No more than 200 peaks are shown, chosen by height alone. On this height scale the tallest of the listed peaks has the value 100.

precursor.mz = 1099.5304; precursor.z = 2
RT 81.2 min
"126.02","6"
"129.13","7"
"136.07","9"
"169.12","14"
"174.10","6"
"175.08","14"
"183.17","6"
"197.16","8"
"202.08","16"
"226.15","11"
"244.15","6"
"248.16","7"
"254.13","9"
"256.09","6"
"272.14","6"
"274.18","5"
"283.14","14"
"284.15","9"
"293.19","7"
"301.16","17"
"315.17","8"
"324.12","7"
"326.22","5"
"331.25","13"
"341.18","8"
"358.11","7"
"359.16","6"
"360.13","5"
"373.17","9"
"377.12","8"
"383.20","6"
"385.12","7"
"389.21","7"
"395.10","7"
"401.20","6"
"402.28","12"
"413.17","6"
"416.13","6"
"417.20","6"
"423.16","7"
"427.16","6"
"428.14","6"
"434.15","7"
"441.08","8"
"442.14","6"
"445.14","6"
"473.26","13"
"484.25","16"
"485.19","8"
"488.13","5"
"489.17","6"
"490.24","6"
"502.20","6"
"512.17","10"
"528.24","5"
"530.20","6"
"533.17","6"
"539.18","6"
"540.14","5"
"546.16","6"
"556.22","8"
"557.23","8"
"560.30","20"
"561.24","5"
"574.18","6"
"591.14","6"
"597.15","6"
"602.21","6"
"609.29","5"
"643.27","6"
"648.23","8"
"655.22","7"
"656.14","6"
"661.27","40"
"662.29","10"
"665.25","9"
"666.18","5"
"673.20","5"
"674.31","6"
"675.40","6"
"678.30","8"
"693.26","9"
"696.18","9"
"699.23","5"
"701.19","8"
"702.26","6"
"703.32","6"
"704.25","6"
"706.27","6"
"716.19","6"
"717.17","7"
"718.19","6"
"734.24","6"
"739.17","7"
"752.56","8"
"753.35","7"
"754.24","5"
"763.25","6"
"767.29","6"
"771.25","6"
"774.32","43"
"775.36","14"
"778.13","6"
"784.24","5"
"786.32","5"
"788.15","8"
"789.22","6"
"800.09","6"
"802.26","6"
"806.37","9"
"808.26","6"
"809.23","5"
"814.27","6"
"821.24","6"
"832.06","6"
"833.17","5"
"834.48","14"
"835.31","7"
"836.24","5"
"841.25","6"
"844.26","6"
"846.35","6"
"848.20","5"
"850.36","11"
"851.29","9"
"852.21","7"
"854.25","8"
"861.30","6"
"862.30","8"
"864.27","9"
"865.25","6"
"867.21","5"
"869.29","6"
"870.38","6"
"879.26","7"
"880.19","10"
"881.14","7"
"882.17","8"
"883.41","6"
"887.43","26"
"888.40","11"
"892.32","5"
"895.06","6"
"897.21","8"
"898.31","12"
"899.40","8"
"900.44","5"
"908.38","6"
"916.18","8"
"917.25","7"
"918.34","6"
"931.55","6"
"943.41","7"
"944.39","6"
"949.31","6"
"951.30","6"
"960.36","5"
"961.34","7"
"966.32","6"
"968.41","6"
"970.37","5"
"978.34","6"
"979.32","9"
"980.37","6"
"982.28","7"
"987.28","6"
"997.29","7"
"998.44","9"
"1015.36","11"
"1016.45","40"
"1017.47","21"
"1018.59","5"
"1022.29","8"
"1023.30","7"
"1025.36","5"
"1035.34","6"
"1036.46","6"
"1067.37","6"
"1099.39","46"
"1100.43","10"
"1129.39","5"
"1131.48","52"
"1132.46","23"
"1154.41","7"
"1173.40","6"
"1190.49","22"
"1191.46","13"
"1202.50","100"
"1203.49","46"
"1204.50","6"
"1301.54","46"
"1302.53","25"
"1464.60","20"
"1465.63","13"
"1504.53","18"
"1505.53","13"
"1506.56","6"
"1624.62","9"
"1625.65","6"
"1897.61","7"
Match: NSVGSEC[+57.0215]YVADEIITSAAGVR
Match confidence: confident
Runners-up: none found
Modified residues: carbamidomethylation on C7; Molecular formula: C91H148N26O35S; Calculated monoisotopic mass: 2197.0321 Da; Mass error: +6.4 ppm; Explained intensity: 44%; Bonds covered: 19 of 20; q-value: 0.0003; Source protein: Cytosol aminopeptidase domain-containing protein (A0A913X1F1); Location: 320-340; Protein's organism: Exaiptasia diaphana; Observed mass: 2197.046 Da; Residues the ladder does not order: N1-S2
Peak identities: 136.07 is immonium Y, 175.08 is y1, 202.08 is b2, 256.09 is y2-H2O, 274.18 is y2, 283.14 is b3-H2O, 301.16 is b3, 331.25 is y3, 341.18 is b4-NH3, 358.11 is b4, 385.12 is y4-NH3, 402.28 is y4, 417.20 is a5, 427.16 is b5-H2O, 445.14 is b5, 473.26 is y5, 546.16 is a6, 556.22 is b6-H2O, 560.30 is y6, 561.24 is y6 isotope, 574.18 is b6, 643.27 is y7-H2O, 661.27 is y7, 662.29 is y7 isotope, 706.27 is a7, 716.19 is b7-H2O, 717.17 is b7-NH3, 734.24 is b7, 774.32 is y8, 775.36 is y8 isotope, 879.26 is b8-H2O, 880.19 is b8-NH3, 881.14 is b8-NH3 isotope, 887.43 is y9, 888.40 is y9 isotope, 897.21 is b8, 968.41 is a9, 978.34 is b9-H2O, 979.32 is b9-NH3, 980.37 is b9-NH3 isotope, 998.44 is y10-H2O, 1016.45 is y10, 1017.47 is y10 isotope, 1067.37 is b10, 1131.48 is y11, 1132.46 is y11 isotope, 1202.50 is y12, 1203.49 is y12 isotope, 1301.54 is y13, 1302.53 is y13 isotope, 1464.60 is y14, 1465.63 is y14 isotope, 1624.62 is y15, 1625.65 is y15 isotope

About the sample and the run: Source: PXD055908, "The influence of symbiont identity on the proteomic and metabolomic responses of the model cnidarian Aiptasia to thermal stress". The origin of the sample is Exaiptasia diaphana. Recorded for this sample: material: host tissue fraction (symbionts removed). Enzyme: trypsin. Peptides were fragmented with HCD and the spectra were recorded on Orbitrap Fusion Lumos. MS2 resolution: low (0.5 m/z tolerance).